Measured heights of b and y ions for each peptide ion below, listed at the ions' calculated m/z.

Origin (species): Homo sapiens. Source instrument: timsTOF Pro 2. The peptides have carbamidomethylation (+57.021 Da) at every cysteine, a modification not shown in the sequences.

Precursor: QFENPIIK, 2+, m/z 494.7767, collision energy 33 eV
pk 260.197 77 y(2)
pk 373.281 74 y(3)
pk 470.334 99 y(4)
pk 584.377 51 y(5)
pk 713.419 57 y(6)
pk 860.488 100 y(7)

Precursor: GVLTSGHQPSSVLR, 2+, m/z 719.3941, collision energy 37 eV
pk 652.341 58 b(7)
pk 658.388 51 y(6)
pk 780.400 58 b(8)
pk 786.447 100 y(7)
pk 1067.559 14 y(10)
pk 1168.607 97 y(11)

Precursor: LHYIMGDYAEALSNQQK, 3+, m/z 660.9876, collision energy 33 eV
pk 403.230 30 y(3)
pk 414.214 59 b(3)
pk 497.229 39 b(8)++
pk 517.273 73 y(4)
pk 527.298 31 b(4)
pk 597.268 48 b(10)++
pk 604.305 100 y(5)
pk 632.787 38 b(11)++
pk 658.338 49 b(5)
pk 715.360 28 b(6)
pk 717.389 52 y(6)
pk 788.426 43 y(7)
pk 830.387 45 b(7)
pk 917.469 28 y(8)
pk 988.506 33 y(9)
pk 993.450 41 b(8)
pk 1064.487 15 b(9)
pk 1193.530 27 b(10)
pk 1377.651 32 b(12)